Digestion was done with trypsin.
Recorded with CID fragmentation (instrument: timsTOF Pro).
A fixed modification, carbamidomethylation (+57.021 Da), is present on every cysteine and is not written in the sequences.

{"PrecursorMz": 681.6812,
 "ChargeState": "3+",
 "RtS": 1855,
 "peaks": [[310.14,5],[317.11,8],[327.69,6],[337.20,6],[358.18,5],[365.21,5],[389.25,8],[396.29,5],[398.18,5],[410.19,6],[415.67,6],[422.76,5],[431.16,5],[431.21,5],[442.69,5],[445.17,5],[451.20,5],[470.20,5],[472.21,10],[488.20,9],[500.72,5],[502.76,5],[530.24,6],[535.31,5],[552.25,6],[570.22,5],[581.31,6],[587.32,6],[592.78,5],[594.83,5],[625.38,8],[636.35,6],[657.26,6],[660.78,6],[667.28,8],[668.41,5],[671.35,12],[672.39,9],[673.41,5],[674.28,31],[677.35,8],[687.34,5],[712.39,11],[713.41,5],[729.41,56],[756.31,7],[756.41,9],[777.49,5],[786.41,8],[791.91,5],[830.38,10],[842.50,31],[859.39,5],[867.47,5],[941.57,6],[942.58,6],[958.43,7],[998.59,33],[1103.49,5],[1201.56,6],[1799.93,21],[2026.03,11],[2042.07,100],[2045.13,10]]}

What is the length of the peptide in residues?
Residues: 20.

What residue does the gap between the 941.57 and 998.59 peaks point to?
Subtraction gives 57.02, which matches the residue mass of glycine (G) (57.02).

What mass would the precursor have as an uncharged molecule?
By the relation M = (m/z − 1.00728) × 3, M is 2042.022 Da.

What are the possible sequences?
DKNNSDVGSGAGVLGPWNKK
Confidence: 0.99
Alternatives: nothing close

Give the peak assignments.
  389.25 y3
  672.39 y5
  729.41 y6
  365.21 y6^2+
  842.50 y7
  941.57 y8
  998.59 y9
  535.31 y10^2+
  786.41 y16^2+
  1799.93 y18
  358.18 b3
  472.21 b4
  674.28 b6
  830.38 b8
  1201.56 b13
  712.39 y6-NH3
  657.26 b6-NH3
  756.31 b7-NH3
  317.11 int. NSD
  431.16 int. NNSD
  942.58 y8 iso1

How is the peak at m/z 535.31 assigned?
It is y10^2+ at m/z 535.31: the last 10 residues (AGVLGPWNKK), charge 2+.

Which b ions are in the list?
b3, b4, b6, b8 and b13.

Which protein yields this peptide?
DNA-directed RNA polymerase V subunit 1 (NRPE1, Q5D869), residues 1468 to 1487 (not unique: other genes encoding it, 4).